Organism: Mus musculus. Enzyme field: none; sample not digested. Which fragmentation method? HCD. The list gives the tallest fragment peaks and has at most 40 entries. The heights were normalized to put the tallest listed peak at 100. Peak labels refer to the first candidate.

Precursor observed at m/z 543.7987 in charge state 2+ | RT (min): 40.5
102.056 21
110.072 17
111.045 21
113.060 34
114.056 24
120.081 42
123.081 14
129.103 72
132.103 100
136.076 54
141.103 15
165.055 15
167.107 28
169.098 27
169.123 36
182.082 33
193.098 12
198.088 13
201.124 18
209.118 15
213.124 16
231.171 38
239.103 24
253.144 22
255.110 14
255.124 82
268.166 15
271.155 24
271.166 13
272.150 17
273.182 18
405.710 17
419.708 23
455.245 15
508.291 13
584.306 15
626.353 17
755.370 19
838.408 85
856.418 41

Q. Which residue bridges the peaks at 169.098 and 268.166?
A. For a gap of 99.068, the match is valine (V), with residue mass 99.068.

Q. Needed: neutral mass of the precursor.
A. 1085.583 Da, which is the difference m/z − 1.00728 multiplied by 2.

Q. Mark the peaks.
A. 132.103 y1 | 838.408 b11-18 | 856.418 b11 | 231.171 y2 | 169.098 b2 | 755.370 b10 | 268.166 b3 | 584.306 b7 | 141.103 a2

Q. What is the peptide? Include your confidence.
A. APVSTGAGGGTVL
Posterior probability: 99%

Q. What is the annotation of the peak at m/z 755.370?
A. Peak m/z 755.370 -> b10: the first 10 residues (APVSTGAGGG), charge 1+.

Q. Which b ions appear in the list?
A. b2, b3, b7, b10 and b11.

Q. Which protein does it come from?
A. Gastrin-releasing peptide (Grp, Q8R1I2), residues 24 to 36.